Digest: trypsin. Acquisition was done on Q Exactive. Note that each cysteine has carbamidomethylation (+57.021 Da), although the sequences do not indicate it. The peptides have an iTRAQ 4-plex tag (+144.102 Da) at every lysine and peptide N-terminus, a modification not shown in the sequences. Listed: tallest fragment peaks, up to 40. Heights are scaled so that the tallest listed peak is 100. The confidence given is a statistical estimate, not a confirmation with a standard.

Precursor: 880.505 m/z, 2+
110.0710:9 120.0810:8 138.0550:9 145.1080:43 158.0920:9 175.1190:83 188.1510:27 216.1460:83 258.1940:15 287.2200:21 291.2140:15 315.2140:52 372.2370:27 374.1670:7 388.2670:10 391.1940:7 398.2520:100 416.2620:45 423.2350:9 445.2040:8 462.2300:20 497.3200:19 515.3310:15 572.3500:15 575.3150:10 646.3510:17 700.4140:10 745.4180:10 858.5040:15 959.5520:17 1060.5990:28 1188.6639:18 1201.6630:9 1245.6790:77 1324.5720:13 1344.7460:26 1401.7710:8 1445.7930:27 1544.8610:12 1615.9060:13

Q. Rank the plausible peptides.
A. AVTVGQTTLVAIATDR
Match confidence: 99%

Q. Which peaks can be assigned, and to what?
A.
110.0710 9 n/a
120.0810 8 n/a
138.0550 9 n/a
145.1080 43 intact tag
158.0920 9 y1-NH3
175.1190 83 y1
188.1510 27 a1
216.1460 83 b1
258.1940 15 n/a
287.2200 21 a2
291.2140 15 n/a
315.2140 52 b2
372.2370 27 n/a
374.1670 7 y3-NH3
388.2670 10 a3
391.1940 7 y3
398.2520 100 b3-H2O
416.2620 45 b3
423.2350 9 n/a
445.2040 8 y4-NH3
462.2300 20 y4
497.3200 19 b4-H2O
515.3310 15 b4
572.3500 15 b5
575.3150 10 y5
646.3510 17 y6
700.4140 10 b6
745.4180 10 y7
858.5040 15 y8
959.5520 17 y9
1060.5990 28 y10
1188.6639 18 y11
1201.6630 9 n/a
1245.6790 77 y12
1324.5720 13 n/a
1344.7460 26 y13
1401.7710 8 n/a
1445.7930 27 y14
1544.8610 12 y15
1615.9060 13 n/a

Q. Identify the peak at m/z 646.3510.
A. That's y6 at m/z 646.3510, in other words the last 6 residues (AIATDR), charge 1+.

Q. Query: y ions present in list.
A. y1, y3, y4, y5, y6, y7, y8, y9, y10, y11, y12, y13, y14 and y15.

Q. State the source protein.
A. Nuclear pore membrane glycoprotein 210-like (Nup210l, Q9D2F7), residues 1048 to 1063.

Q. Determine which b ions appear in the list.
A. b1, b2, b3, b4, b5 and b6.